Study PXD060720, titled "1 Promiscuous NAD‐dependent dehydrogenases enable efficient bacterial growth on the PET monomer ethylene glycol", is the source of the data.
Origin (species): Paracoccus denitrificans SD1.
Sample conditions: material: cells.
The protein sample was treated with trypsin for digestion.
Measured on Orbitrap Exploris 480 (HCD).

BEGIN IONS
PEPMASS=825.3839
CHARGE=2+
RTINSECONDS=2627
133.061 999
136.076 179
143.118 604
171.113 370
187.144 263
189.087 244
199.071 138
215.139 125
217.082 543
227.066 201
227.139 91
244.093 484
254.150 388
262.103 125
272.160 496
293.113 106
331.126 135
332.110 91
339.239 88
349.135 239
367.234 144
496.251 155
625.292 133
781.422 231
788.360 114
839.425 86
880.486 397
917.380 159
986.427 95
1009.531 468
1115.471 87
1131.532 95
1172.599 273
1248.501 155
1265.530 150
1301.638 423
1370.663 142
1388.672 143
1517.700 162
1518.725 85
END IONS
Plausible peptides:
1. GITISTAHVEYESEN 0.99
PTMs: none; Elemental formula: C70H108N18O28; Monoisotopic mass: 1648.7580 Da; Precursor error: -2.9 ppm; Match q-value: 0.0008; Protein: Elongation factor Tu (tuf1, A1B002); Protein positions: 55-69; Precursor neutral mass: 1648.753 Da; Termini: one end was not made by the enzyme; Stretches of unproven order: G1-I2, S5-H8
Explained peaks:
  133.061 y1
  262.103 y2
  349.135 y3
  1265.530 y11
  171.113 b2
  272.160 b3
  781.422 b8
  880.486 b9
  1009.531 b10
  1172.599 b11
  1301.638 b12
  1388.672 b13
  1517.700 b14
  244.093 y2-H2O
  331.126 y3-H2O
  332.110 y3-NH3
  1248.501 y11-NH3
  788.360 y14-NH3²⁺
  254.150 b3-H2O
  367.234 b4-H2O
  1370.663 b13-H2O
  143.118 a2
  187.144 internal-IT-CO
  189.087 internal-ST
  199.071 internal-ES-H2O
  215.139 internal-IT
  217.082 internal-ES
  293.113 internal-EY
  136.076 Y immonium